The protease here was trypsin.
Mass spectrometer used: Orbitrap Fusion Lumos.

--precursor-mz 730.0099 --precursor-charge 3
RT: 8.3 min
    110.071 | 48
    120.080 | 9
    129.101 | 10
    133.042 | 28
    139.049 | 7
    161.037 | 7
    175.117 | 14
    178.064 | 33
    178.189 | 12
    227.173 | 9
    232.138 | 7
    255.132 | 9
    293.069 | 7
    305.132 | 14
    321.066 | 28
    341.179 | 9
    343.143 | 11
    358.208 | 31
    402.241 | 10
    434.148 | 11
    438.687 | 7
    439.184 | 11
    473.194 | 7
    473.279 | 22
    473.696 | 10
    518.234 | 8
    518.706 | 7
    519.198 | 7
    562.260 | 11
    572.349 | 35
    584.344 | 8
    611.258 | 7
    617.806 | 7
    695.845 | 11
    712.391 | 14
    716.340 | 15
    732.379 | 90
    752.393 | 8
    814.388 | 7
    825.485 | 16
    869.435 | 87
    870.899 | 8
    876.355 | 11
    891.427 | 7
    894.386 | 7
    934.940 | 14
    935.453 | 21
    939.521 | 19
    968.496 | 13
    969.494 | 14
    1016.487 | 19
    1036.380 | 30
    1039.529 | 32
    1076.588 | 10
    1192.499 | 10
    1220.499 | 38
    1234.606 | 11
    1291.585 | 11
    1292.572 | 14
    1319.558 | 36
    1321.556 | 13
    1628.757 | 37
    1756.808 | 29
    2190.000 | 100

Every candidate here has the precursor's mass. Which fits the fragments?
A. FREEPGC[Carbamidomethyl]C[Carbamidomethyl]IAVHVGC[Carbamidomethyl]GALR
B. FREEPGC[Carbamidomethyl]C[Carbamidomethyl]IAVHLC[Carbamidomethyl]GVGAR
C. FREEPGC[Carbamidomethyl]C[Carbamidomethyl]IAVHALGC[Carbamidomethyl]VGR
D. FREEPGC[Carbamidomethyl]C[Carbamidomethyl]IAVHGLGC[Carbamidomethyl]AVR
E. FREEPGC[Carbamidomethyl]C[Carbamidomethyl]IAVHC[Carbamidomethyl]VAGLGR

E

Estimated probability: 0.99
Assignments: H immonium (110.07), F immonium (120.08), C(cam) immonium (133.04), y1 (175.12), y2 (232.14), int. C[Carbamidomethyl]C[Carbamidomethyl]-CO (293.07), int. C[Carbamidomethyl]C[Carbamidomethyl] (321.07), y4 (402.24), int. C[Carbamidomethyl]C[Carbamidomethyl]I (434.15), b7^2+ (438.69), y5 (473.28), b8^2+ (518.71), b4 (562.26), y6 (572.35), b6 (716.34), y7 (732.38), y8 (869.44), b7 (876.36), y9 (968.50), y9 13C (969.49), b8 (1036.38), y10 (1039.53), b10 (1220.50), a11 (1291.59), b11 (1319.56)